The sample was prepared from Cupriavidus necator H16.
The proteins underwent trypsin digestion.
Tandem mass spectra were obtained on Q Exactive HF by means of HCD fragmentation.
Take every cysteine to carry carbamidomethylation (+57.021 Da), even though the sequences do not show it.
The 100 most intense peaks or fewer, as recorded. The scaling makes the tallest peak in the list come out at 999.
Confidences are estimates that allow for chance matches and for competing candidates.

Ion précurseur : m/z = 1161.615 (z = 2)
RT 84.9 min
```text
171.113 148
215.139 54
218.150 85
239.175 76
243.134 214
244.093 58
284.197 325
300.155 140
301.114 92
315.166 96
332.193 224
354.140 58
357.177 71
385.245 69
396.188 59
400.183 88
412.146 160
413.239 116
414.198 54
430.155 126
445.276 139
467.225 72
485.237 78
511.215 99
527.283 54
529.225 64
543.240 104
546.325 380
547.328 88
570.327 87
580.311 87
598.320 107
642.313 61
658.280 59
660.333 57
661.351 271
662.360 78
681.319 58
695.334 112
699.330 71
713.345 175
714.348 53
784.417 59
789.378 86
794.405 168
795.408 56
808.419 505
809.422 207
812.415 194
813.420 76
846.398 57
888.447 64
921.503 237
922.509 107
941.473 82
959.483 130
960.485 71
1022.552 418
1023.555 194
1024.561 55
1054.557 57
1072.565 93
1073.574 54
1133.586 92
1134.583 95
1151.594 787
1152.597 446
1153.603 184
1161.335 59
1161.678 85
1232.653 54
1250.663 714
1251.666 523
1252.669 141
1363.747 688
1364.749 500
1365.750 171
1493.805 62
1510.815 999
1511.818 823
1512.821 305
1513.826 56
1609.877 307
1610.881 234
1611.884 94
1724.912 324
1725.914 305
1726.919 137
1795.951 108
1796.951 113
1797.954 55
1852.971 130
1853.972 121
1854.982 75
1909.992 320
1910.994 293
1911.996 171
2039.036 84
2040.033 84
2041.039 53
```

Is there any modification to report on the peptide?
Modifications to report: none.

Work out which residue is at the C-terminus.
K, that is, lysine.

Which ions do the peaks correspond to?
y13 (1510.815), y13 iso1 (1511.818), y10 (1151.594), y11 (1250.663), y12 (1363.747), y11 iso1 (1251.666), y7 (808.419), y12 iso1 (1364.749), y10 iso1 (1152.597), y9 (1022.552), y5 (546.325), b3 (284.197), y15 (1724.912), y18 (1909.992), y14 (1609.877), y15 iso1 (1725.914), y13 iso2 (1512.821), y18 iso1 (1910.994), y6 (661.351), y8 (921.503), y14 iso1 (1610.881), y3 (332.193), int(LE) (243.134), y7 iso1 (809.422), b9 (812.415), y9 iso1 (1023.555), y10 iso2 (1153.603), b8 (713.345), y12 iso2 (1365.750), y18 iso2 (1911.996), b9-H2O (794.405), b2 (171.113), y11 iso2 (1252.669), int(LEG) (300.155), y4 (445.276), y15 iso2 (1726.919), y17 (1852.971), b10 (959.483), y17 iso1 (1853.972), b4 (413.239), y16 iso1 (1796.951), b8-H2O (695.334), y16 (1795.951), y8 iso1 (922.509), b7 (598.320), y3-NH3 (315.166), y10-H2O iso1 (1134.583), y14 iso2 (1611.884), b11 (1072.565), y10-H2O (1133.586), int(GGAD) (301.114), y5 iso1 (547.328), a7 (570.327), b7-H2O (580.311), y2 (218.150), y19 iso1 (2040.033), y19 (2039.036), b10-H2O (941.473), y6 iso1 (662.360), b9 iso1 (813.420), y17 iso2 (1854.982), int(LEGG) (357.177), b10 iso1 (960.485), a4 (385.245), a9 (784.417), int(EGG) (244.093), b11-H2O (1054.557), y13 iso3 (1513.826), b9-H2O iso1 (795.408), y16 iso2 (1797.954), y9 iso2 (1024.561), int(TI) (215.139), b6 (527.283), b11 iso1 (1073.574), y11-H2O (1232.653), y19 iso2 (2041.039), b8 iso1 (714.348)

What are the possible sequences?
GLLEGGADVFLVETIFDTLNAK
Assignment confidence: confident
Competing matches: nothing close

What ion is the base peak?
The peak at m/z 1510.815 comes from y13, that is, the last 13 residues (FLVETIFDTLNAK), charge 1+.

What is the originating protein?
Methionine synthase (E6A55_00765, A0AAE5ZA79), residues 179 to 200; it is shared, with other genes numbering 1.

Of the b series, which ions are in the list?
b2, b3, b4, b6, b7, b8, b9, b10 and b11.